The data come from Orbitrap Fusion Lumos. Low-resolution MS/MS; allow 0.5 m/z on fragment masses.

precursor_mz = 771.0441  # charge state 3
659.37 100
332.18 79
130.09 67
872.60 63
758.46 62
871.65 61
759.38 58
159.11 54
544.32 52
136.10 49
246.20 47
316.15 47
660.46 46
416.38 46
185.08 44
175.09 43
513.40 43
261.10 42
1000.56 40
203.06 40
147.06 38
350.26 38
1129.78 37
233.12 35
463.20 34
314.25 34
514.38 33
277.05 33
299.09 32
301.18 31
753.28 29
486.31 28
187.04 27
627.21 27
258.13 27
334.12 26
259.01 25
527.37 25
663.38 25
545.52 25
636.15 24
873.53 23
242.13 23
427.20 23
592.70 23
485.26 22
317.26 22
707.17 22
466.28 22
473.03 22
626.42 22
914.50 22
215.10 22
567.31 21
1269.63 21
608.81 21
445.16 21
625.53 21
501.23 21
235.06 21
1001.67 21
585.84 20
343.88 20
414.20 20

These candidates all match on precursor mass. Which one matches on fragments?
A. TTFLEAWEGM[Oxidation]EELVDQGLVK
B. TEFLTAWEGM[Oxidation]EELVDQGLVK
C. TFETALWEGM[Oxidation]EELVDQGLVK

(A)

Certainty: almost certain, 99%
Labelled peaks: 147.06 -> y1, 159.11 -> imm W, 175.09 -> a2, 185.08 -> b2-H2O, 203.06 -> b2, 246.20 -> y2, 332.18 -> b3-H2O or b6^2, 350.26 -> b3, 416.38 -> y4, 445.16 -> b4-H2O, 463.20 -> b4, 527.37 -> y5-NH3, 544.32 -> y5, 545.52 -> y5 isotope, 659.37 -> y6, 660.46 -> y6 isotope, 663.38 -> b6, 758.46 -> y7, 871.65 -> y8, 1000.56 -> y9, 1001.67 -> y9 isotope, 1129.78 -> y10